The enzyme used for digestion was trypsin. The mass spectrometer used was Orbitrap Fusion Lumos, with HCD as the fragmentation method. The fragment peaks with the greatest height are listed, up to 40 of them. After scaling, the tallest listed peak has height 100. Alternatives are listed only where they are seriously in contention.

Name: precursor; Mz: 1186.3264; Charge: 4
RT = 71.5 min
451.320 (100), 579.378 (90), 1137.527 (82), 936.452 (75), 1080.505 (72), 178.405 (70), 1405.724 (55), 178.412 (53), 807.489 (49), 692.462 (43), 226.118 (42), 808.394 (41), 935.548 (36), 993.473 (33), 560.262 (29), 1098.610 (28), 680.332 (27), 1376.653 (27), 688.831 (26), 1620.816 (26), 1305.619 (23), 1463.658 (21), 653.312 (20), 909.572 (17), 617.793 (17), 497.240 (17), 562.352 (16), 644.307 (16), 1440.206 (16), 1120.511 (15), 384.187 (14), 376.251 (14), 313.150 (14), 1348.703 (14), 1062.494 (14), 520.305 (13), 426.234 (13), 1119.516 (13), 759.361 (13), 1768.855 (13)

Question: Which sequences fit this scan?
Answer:
1) (+304.21)-AGSC(+57.02)QQGSGPAASAATASPQLSSEIENLM(+15.99)SQGYSYQDIQK(+304.21) (secure, 99%)

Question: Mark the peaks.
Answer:
mz,ion
226.118,int PQ
313.150,int SPQ
376.251,b1
384.187,int ASPQ
426.234,int SPQL
451.320,y1
520.305,b3
562.352,y2-NH3
579.378,y2
680.332,b4
692.462,y3
807.489,y4
808.394,b5
935.548,y5
936.452,b6
993.473,b7
1062.494,b8-H2O
1080.505,b8
1098.610,y6
1119.516,b9-H2O
1120.511,b9-H2O isotope
1137.527,b9
1305.619,b11
1348.703,y8
1376.653,b12
1405.724,y9
1620.816,y11

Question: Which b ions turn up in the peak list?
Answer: b1, b3, b4, b5, b6, b7, b8, b9, b11 and b12.

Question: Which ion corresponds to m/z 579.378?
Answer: m/z 579.378 represents y2, namely the last 2 residues (QK), charge 1+.

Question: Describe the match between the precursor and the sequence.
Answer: The expected m/z is 1186.3256, making the error +0.7 ppm.

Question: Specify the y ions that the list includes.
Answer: y1, y2, y3, y4, y5, y6, y8, y9 and y11.